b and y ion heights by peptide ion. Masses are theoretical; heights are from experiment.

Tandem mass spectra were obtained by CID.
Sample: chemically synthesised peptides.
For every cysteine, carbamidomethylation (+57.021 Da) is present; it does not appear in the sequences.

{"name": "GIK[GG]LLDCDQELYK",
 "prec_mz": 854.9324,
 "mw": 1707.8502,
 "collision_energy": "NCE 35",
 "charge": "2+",
 "productMz": [310.176, 377.727, 413.251, 423.260, 526.335, 552.303, 592.269, 639.419, 643.806, 648.811, 680.361, 700.348, 754.446, 769.880, 781.880, 795.388, 826.422, 914.476, 955.419, 1029.503, 1070.446, 1157.562, 1183.530, 1286.604, 1296.614, 1399.689, 1538.752, 1562.752],
 "h": [0.09, 0.01, 0.27, 0.08, 0.21, 0.08, 0.03, 0.31, 0.01, 0.01, 0.17, 0.02, 0.23, 1.00, 0.03, 0.12, 0.13, 0.05, 0.43, 0.13, 0.79, 0.05, 0.63, 0.11, 0.63, 0.18, 0.01, 0.13],
 "ann": ["y2", "b6(2+)", "b3", "y3", "b4", "y4", "y9(2+)", "b5", "b10(2+)", "y10(2+)", "y5", "b11(2+)", "b6", "y11(2+)", "b12(2+)", "y6", "y12(2+)", "b7", "y7", "b8", "y8", "b9", "y9", "b10", "y10", "b11", "y11", "b12"]}

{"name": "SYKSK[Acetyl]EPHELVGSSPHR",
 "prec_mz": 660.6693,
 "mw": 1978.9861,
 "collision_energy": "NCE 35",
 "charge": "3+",
 "productMz": [251.103, 292.151, 312.178, 370.196, 379.198, 383.193, 409.231, 431.719, 466.230, 491.259, 496.263, 500.248, 559.789, 564.770, 583.295, 608.315, 621.312, 636.335, 640.316, 670.846, 672.836, 699.357, 739.385, 742.873, 757.889, 765.378, 786.389, 801.405, 834.915, 852.469, 862.430, 865.453, 903.444, 946.984, 981.511, 999.489, 1128.532, 1215.623, 1340.684, 1344.666],
 "h": [0.03, 0.01, 0.01, 0.02, 0.10, 0.02, 0.10, 0.06, 0.04, 0.06, 0.20, 0.22, 0.10, 0.59, 0.18, 0.68, 0.37, 0.13, 1.00, 0.15, 0.06, 0.06, 0.47, 0.10, 0.18, 0.51, 0.05, 0.97, 0.03, 0.29, 0.02, 0.40, 0.15, 0.02, 0.16, 0.03, 0.01, 0.03, 0.01, 0.01],
 "ann": ["b2", "y5(2+)", "y2", "y7(2+)", "b3", "b6(2+)", "y3", "b7(2+)", "b4", "y9(2+)", "y4", "b8(2+)", "y10(2+)", "b9(2+)", "y5", "y11(2+)", "b10(2+)", "b5", "y6", "b11(2+)", "y12(2+)", "b12(2+)", "y7", "b13(2+)", "y13(2+)", "b6", "b14(2+)", "y14(2+)", "b15(2+)", "y8", "b7", "y15(2+)", "b16(2+)", "y16(2+)", "y9", "b8", "b9", "y11", "b11", "y12"]}

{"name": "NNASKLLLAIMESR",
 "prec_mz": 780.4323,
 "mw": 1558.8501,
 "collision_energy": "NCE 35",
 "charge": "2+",
 "productMz": [262.151, 391.194, 463.277, 515.257, 522.234, 523.307, 587.355, 628.341, 630.871, 635.318, 649.860, 666.389, 706.355, 723.411, 741.425, 819.439, 854.509, 925.547, 932.523, 1038.631, 1045.607, 1169.671, 1298.714, 1385.746],
 "h": [0.14, 0.16, 0.01, 0.06, 0.65, 0.10, 0.01, 0.18, 0.02, 0.58, 0.02, 0.03, 1.00, 0.39, 0.32, 0.82, 0.38, 0.30, 0.71, 0.38, 0.60, 0.12, 0.08, 0.02],
 "ann": ["y2", "y3", "b9(2+)", "b5", "y4", "y9(2+)", "y10(2+)", "b6", "y11(2+)", "y5", "b12(2+)", "y12(2+)", "y6", "y13(2+)", "b7", "y7", "b8", "b9", "y8", "b10", "y9", "b11", "b12", "b13"]}

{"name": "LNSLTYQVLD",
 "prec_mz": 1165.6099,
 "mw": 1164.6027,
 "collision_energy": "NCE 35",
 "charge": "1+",
 "productMz": [474.256, 529.298, 637.319, 692.361, 738.367, 820.420, 851.451, 919.488, 938.483, 1032.572, 1052.526],
 "h": [0.10, 0.01, 0.09, 0.17, 0.09, 0.20, 0.05, 1.00, 0.08, 0.85, 0.01],
 "ann": ["y4", "b5", "y5", "b6", "y6", "b7", "y7", "b8", "y8", "b9", "y9"]}

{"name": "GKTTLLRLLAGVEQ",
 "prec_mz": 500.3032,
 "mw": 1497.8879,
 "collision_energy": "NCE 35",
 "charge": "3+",
 "productMz": [147.076, 276.119, 432.209, 534.350, 562.861, 612.395, 676.917],
 "h": [0.02, 0.04, 0.01, 0.08, 0.03, 0.31, 1.00],
 "ann": ["y1", "y2", "y4", "b10(2+)", "b11(2+)", "b12(2+)", "b13(2+)"]}

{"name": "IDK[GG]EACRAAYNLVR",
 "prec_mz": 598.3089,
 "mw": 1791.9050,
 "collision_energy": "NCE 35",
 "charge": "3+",
 "productMz": [175.119, 229.118, 274.187, 368.211, 387.271, 416.187, 471.256, 481.780, 494.237, 501.314, 529.756, 561.795, 565.275, 646.806, 661.835, 664.378, 671.336, 703.828, 735.415, 760.370, 782.904, 806.452, 809.904, 831.367, 840.418],
 "h": [0.02, 0.05, 0.03, 0.02, 0.05, 0.01, 0.15, 0.19, 0.09, 0.21, 0.16, 0.31, 0.44, 0.10, 0.88, 0.38, 0.04, 0.04, 0.15, 0.05, 1.00, 0.10, 0.04, 0.16, 0.85],
 "ann": ["y1", "b2", "y2", "y6(2+)", "y3", "b6(2+)", "b3", "y8(2+)", "b7(2+)", "y4", "b8(2+)", "y9(2+)", "b9(2+)", "b10(2+)", "y11(2+)", "y5", "b5", "b11(2+)", "y6", "b12(2+)", "y12(2+)", "y7", "b13(2+)", "b6", "y13(2+)"]}

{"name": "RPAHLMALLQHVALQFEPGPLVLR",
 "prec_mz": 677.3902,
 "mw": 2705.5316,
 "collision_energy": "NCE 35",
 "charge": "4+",
 "productMz": [288.203, 299.208, 376.245, 377.887, 387.271, 389.213, 445.755, 480.275, 500.355, 502.297, 514.300, 517.970, 560.656, 566.326, 578.330, 597.408, 609.679, 634.872, 644.047, 652.693, 654.430, 684.390, 704.051, 719.924, 751.482, 774.096, 776.451, 777.419, 807.119, 840.480, 880.525, 909.025, 914.014, 978.535, 1027.594, 1055.573],
 "h": [0.02, 0.04, 0.38, 0.03, 0.03, 0.02, 0.02, 0.02, 0.01, 0.03, 0.02, 0.08, 0.31, 0.02, 0.02, 0.07, 0.31, 0.02, 0.15, 1.00, 0.08, 0.03, 0.01, 0.23, 0.90, 0.01, 0.27, 0.05, 0.05, 0.63, 0.03, 0.01, 0.13, 0.62, 0.04, 0.01],
 "ann": ["y2", "y5(2+)", "y7(2+)", "b10(3+)", "y3", "b7(2+)", "b8(2+)", "b13(3+)", "y4", "b9(2+)", "y9(2+)", "b14(3+)", "b15(3+)", "b10(2+)", "y10(2+)", "y5", "b16(3+)", "y11(2+)", "y17(3+)", "b17(3+)", "y6", "b12(2+)", "b19(3+)", "y13(2+)", "y7", "b21(3+)", "b14(2+)", "b7", "b22(3+)", "b15(2+)", "y8", "y16(2+)", "b16(2+)", "b17(2+)", "y9", "b19(2+)"]}

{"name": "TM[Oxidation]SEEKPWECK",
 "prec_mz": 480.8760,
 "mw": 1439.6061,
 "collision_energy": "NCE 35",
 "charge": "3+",
 "productMz": [249.090, 307.143, 360.163, 424.210, 465.165, 488.731, 553.253, 567.742, 594.208, 596.769, 622.265, 647.758, 670.286, 719.318],
 "h": [0.07, 0.06, 0.10, 0.02, 0.02, 0.03, 0.03, 0.02, 0.01, 1.00, 0.01, 0.01, 0.08, 0.08],
 "ann": ["b2", "y2", "y5(2+)", "y6(2+)", "b4", "y7(2+)", "y8(2+)", "b9(2+)", "b5", "y9(2+)", "y4", "b10(2+)", "y10(2+)", "y5"]}

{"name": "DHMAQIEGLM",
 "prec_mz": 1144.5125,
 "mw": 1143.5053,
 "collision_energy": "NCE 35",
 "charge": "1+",
 "productMz": [384.134, 455.171, 583.229, 690.349, 696.313, 761.386, 825.356, 882.377, 892.427, 995.461, 1029.486],
 "h": [0.03, 0.03, 0.12, 0.02, 0.22, 0.01, 0.26, 0.21, 0.01, 1.00, 0.06],
 "ann": ["b3", "b4", "b5", "y6", "b6", "y7", "b7", "b8", "y8", "b9", "y9"]}

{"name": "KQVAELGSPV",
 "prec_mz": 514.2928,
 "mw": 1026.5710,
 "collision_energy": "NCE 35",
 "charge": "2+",
 "productMz": [215.139, 302.171, 356.229, 359.193, 427.266, 455.753, 472.277, 556.309, 601.319, 669.393, 672.356, 726.414, 771.425, 813.446],
 "h": [0.60, 0.05, 0.08, 0.07, 0.06, 0.05, 0.23, 0.25, 0.05, 0.19, 0.09, 0.07, 0.03, 1.00],
 "ann": ["y2", "y3", "b3", "y4", "b4", "b9(2+)", "y5", "b5", "y6", "b6", "y7", "b7", "y8", "b8"]}

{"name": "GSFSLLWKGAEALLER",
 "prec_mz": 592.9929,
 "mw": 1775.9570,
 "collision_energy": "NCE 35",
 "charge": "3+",
 "productMz": [175.119, 265.668, 292.129, 301.187, 304.162, 365.708, 379.161, 401.227, 417.246, 429.738, 460.255, 488.766, 492.245, 493.785, 524.285, 530.330, 586.825, 588.806, 601.367, 605.329, 624.325, 643.367, 680.867, 699.909, 730.409, 737.409, 743.425, 791.409, 801.446, 816.959, 858.468, 860.475, 919.504, 976.525, 1047.562, 1176.605, 1247.642],
 "h": [0.03, 0.03, 0.02, 0.04, 0.29, 0.05, 0.07, 0.04, 0.82, 0.07, 0.19, 0.03, 0.25, 0.31, 0.35, 0.51, 0.54, 0.01, 0.44, 0.20, 0.66, 0.97, 1.00, 0.21, 0.30, 0.48, 0.49, 0.14, 0.09, 0.25, 0.49, 0.06, 0.08, 0.03, 0.08, 0.03, 0.03],
 "ann": ["y1", "y4(2+)", "b3", "y5(2+)", "y2", "y6(2+)", "b4", "y7(2+)", "y3", "y8(2+)", "b8(2+)", "b9(2+)", "b5", "y9(2+)", "b10(2+)", "y4", "y10(2+)", "b11(2+)", "y5", "b6", "b12(2+)", "y11(2+)", "b13(2+)", "y12(2+)", "y6", "b14(2+)", "y13(2+)", "b7", "y7", "y14(2+)", "y8", "y15(2+)", "b8", "b9", "b10", "b11", "b12"]}